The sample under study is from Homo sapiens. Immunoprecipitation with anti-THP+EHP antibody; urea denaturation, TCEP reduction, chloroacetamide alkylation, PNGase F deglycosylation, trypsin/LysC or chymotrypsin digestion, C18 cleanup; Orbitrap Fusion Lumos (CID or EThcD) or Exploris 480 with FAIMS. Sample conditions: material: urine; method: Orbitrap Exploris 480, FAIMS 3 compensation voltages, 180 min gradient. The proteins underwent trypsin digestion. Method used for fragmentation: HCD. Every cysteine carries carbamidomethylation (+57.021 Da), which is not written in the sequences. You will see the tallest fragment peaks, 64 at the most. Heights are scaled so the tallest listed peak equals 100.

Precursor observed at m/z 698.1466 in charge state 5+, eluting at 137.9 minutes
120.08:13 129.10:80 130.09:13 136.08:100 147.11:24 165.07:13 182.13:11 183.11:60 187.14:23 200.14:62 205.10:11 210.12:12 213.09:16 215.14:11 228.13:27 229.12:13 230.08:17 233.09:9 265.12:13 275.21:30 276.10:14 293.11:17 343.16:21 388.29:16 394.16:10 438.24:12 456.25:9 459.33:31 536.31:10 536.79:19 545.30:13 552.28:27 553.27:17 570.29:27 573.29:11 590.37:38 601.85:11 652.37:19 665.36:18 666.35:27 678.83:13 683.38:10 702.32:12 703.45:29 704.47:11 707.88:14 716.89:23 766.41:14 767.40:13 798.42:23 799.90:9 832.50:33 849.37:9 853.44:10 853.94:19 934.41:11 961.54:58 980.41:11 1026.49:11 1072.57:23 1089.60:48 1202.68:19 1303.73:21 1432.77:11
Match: QVLDNLTMEKSDLEM[+15.9949]QYETLQEELMALKK
Confidence: 90%
Alternatives: QVLDNLTM[+15.9949]EKSDLEMQYETLQEELMALKK (confidence 5%)
The fragments leave the site open.
Monoisotopic mass: 3485.6980 Da; Intensity explained: 83%; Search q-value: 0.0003; Species: Homo sapiens; Neutral mass: 3485.697 Da
What each peak is, taking the likeliest candidate: 129.10 [y1-H2O], 130.09 [y1-NH3], 136.08 [imm. Y], 147.11 [y1], 187.14 [internal LT-CO], 200.14 [a2], 205.10 [internal TM-CO], 210.12 [b2-H2O], 215.14 [internal LT], 228.13 [b2], 229.12 [internal LD], 230.08 [internal DN], 233.09 [internal TM], 265.12 [internal YE-CO], 275.21 [y2], 276.10 [internal M[+15.9949]Q], 293.11 [internal YE], 388.29 [y3], 394.16 [internal YET], 438.24 [b4-H2O], 456.25 [b4], 459.33 [y4], 536.79 [y9-NH3 2+], 545.30 [y9 2+], 552.28 [b5-H2O], 570.29 [b5], 590.37 [y5], 601.85 [y10 2+], 652.37 [y11 2+], 665.36 [b6-H2O], 666.35 [b6-NH3], 678.83 [b12-H2O 2+], 683.38 [b6], 703.45 [y6], 707.88 [y12-H2O 2+], 716.89 [y12 2+], 766.41 [b7-H2O], 767.40 [b7-NH3], 798.42 [y13 2+], 832.50 [y7], 853.44 [y14-H2O 2+], 853.94 [y14-NH3 2+], 961.54 [y8], 1026.49 [b9-H2O], 1072.57 [y9-NH3], 1089.60 [y9], 1202.68 [y10], 1303.73 [y11], 1432.77 [y12]